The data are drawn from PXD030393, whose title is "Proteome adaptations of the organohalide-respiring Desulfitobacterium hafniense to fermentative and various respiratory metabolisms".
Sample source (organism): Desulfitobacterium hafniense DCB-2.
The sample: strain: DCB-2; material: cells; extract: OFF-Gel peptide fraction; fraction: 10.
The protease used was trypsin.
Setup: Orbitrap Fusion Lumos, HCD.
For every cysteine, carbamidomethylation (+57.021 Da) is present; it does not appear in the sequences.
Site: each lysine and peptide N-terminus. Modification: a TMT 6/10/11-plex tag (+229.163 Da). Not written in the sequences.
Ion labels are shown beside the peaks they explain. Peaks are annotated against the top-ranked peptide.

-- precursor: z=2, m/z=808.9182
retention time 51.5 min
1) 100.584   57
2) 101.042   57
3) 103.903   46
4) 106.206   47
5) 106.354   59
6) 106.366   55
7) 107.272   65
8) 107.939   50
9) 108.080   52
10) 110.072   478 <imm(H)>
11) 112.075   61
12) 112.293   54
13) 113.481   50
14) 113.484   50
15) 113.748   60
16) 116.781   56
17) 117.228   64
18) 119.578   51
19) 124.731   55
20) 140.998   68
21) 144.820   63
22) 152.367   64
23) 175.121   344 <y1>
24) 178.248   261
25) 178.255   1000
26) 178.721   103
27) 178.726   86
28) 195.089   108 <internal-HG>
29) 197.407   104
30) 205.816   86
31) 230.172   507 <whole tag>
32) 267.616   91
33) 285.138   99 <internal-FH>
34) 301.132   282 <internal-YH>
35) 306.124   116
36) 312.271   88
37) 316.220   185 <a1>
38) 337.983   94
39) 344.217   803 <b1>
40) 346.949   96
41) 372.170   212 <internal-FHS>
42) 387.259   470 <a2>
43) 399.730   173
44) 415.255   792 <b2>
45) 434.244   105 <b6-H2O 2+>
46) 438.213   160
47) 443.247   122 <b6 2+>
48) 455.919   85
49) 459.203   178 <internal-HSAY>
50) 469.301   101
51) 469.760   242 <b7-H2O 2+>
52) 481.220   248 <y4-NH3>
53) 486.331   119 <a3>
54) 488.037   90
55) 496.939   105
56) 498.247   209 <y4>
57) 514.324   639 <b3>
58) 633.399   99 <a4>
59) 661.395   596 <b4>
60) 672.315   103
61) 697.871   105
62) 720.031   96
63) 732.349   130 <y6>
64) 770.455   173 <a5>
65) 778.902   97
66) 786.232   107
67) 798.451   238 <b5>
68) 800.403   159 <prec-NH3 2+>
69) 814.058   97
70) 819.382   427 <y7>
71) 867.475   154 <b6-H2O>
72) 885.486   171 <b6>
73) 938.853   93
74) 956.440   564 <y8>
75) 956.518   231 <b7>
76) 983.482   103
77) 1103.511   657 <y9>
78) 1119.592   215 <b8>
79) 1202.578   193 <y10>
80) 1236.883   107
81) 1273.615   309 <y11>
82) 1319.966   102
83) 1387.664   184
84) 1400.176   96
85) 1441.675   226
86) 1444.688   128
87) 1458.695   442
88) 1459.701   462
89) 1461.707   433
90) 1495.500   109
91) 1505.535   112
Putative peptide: NAVFHSAYHGER - 0.99
Modified residues: only the fixed ones | Chemical formula: C69[13C]4H106N21[15N]O20 | Calculated mass: 1615.8058 Da | Error: +9.9 ppm | Share of listed intensity explained: 59% | Bonds covered: 9 of 11 | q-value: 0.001 | Protein: Cytidine deaminase (Dhaf_4276, B8FUL1) | Location: 66-77 | Protein's organism: Desulfitobacterium hafniense